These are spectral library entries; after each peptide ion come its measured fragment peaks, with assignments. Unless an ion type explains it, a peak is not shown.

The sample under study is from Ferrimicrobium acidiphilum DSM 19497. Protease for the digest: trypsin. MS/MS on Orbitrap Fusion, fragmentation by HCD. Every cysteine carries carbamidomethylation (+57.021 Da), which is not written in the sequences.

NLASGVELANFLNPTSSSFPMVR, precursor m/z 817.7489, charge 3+
200.140 [133] <a2>
228.134 [169] <b2>
299.171 [93] <b3>
375.205 [73] <internal NFL>
502.284 [299] <y4>
554.778 [353] <y10^2>
611.796 [100] <y11^2>
736.384 [153] <y6>
823.412 [135] <y7>
855.466 [89] <b9>
910.455 [394] <y8>
969.510 [180] <b10>
1011.486 [108] <y9>
1090.545 [127] <y10-H2O>
1108.551 [1000] <y10>
1116.569 [231] <b11>
1222.593 [410] <y11>
1229.653 [121] <b12>
ID confidence: 0.99

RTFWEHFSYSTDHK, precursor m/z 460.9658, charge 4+
147.113 [163] <y1>
159.091 [120] <W immonium>
266.164 [122] <y2-H2O>
284.173 [362] <y2>
294.143 [169] <y5^2>
399.201 [248] <y3>
405.222 [170] <b3>
429.208 [862] <b6^2>
500.244 [375] <y4>
502.741 [313] <b7^2>
503.243 [387] <b7^2 M+1>
537.253 [541] <b8-H2O^2>
546.258 [1000] <b8^2>
563.306 [169] <a4>
587.280 [446] <y5>
591.302 [182] <b4>
618.783 [220] <b9-H2O^2>
720.347 [471] <b5>
857.406 [367] <b6>
ID confidence: 0.99

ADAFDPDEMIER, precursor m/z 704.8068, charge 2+
159.077 [24] <a2>
175.118 [14] <y1>
187.072 [102] <b2>
191.118 [39] <internal AF-CO>
219.112 [35] <internal AF>
258.109 [203] <b3>
304.163 [22] <y2>
334.140 [92] <internal DAF>
377.185 [71] <a4>
405.178 [40] <b4>
417.246 [21] <y3>
445.209 [130] <y7^2>
502.723 [27] <y8^2>
520.206 [75] <b5>
548.287 [32] <y4>
677.330 [76] <y5>
889.412 [1000] <y7>
1004.438 [461] <y8>
1151.507 [178] <y9>
1222.539 [26] <y10>
ID confidence: 0.99